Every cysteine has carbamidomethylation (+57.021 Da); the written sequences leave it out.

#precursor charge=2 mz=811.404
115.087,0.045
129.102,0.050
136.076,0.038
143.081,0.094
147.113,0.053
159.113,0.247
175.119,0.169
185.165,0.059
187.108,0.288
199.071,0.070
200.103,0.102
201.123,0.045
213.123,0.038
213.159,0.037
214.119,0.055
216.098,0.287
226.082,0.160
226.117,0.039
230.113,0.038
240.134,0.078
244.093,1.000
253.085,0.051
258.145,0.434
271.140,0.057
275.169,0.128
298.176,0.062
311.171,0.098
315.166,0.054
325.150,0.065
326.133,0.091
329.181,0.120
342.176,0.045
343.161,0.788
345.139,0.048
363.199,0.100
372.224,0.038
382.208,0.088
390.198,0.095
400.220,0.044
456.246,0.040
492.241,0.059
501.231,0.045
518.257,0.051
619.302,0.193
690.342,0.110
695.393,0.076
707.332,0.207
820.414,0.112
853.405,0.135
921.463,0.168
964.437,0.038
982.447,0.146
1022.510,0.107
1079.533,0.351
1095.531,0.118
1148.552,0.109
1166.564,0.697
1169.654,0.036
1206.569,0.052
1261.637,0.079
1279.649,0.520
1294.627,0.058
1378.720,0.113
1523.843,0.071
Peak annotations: y1 +R (175.119), y3 +ST (363.199), y4 +E (492.241), y6 +SQ (707.332), y7 +L (820.414), y8 +T (921.463), y9 +T (1022.510), y10 +G (1079.533), y11 +S (1166.564), y12 +L (1279.649), y13 +V (1378.720), b2 +NE (244.093), b3 +V (343.161), b4 +L (456.246), y11-H2O (1148.552), y12-H2O (1261.637), b2-H2O (226.082), b3-H2O (325.150), b3-NH3 (326.133), a2 (216.098), a3 (315.166), internal VL-CO (185.165), internal LS (201.123), internal VL (213.159), internal LSG-H2O (240.134), internal LSG (258.145), internal LSQ-H2O (311.171), internal LSQ (329.181), internal SQE (345.139)
Proposed peptide: NEVLSGTTLSQESTR
Match probability: 0.99
Formula: C65H112N20O28
Calculated monoisotopic mass: 1620.7955 Da
Cleavages seen: 11 of 14
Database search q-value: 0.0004
From protein: Enhanced level of genomic instability 1 (LOC118272414, A0A9R0D8S4)
Residues: 905-919
Neutral mass: 1620.793 Da

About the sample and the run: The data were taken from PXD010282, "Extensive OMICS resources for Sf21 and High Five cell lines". Species in the dataset: Spodoptera frugiperda and Trichoplusia ni. Sample details: strain: Sf21; material: cells; extract: tryptic peptides, high pH reversed-phase prefractionated; method: MaxQuant Andromeda peak list, HCD FTMS. The protease here was trypsin. Fragment peaks have been charge-reduced to 1+ wherever their charge could be determined.